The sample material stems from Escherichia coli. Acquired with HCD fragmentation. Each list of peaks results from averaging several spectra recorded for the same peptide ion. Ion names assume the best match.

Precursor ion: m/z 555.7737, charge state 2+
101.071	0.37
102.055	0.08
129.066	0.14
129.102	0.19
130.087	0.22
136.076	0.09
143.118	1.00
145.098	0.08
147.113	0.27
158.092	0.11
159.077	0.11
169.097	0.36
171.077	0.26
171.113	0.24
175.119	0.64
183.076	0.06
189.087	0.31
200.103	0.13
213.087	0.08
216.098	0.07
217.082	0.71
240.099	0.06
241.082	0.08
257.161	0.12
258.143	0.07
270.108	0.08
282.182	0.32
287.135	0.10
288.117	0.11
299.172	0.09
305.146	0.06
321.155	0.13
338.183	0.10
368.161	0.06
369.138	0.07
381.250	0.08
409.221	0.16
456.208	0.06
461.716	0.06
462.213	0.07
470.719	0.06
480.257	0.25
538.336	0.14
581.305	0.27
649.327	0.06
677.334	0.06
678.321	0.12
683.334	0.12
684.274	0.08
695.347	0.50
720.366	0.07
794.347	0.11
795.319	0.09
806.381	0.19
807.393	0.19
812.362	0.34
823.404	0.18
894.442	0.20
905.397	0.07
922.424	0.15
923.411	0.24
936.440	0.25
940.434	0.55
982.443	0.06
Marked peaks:
101.071 immonium Q
102.055 immonium E
143.118 a2
169.097 y1
171.113 b2
258.143 internal VAS
270.108 internal ASE-H2O
288.117 internal ASE
299.172 b3
456.208 y4
461.716 y8-H2O²⁺
462.213 y8-NH3²⁺
470.719 y8²⁺
683.334 y6
922.424 y8-H2O
923.411 y8-NH3
940.434 y8
Sequences that fit:
1. AVQEQVASEK, carrying a sodium ion in place of a proton (+21.982 Da) at an undetermined site 99%
Source protein: Phosphoenolpyruvate-protein phosphotransferase (ptsI, P08839) | Protein positions: 241-250 | Protein's organism: Escherichia coli